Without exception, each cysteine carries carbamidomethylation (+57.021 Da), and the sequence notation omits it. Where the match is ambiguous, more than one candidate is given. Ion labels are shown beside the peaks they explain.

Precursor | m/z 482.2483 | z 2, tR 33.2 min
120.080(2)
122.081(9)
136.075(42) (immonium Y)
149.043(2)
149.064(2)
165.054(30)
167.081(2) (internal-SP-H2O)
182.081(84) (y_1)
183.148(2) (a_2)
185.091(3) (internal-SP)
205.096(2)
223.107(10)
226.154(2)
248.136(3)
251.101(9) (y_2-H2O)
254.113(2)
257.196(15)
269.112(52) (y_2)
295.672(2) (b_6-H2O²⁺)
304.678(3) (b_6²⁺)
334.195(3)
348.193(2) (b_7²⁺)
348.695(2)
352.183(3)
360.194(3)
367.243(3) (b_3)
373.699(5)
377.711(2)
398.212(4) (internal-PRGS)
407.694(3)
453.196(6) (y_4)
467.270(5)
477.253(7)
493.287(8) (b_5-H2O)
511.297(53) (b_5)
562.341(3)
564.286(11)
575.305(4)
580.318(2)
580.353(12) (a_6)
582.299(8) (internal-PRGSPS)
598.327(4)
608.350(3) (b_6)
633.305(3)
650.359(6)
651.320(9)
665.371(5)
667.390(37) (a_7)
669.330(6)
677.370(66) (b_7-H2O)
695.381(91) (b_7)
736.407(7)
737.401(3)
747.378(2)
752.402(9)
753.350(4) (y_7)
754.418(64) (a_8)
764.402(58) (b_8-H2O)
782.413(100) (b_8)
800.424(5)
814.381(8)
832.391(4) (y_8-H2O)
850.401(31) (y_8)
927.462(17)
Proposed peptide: LPRGSPSSY - 99%
Elemental formula: C42H66N12O14
Monoisotopic mass: 962.4821 Da
Matched intensity: 78%
Residues whose order the peaks leave open: G4-S5

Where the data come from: There was no protease digestion in this experiment. MS instrument: Orbitrap Fusion Lumos.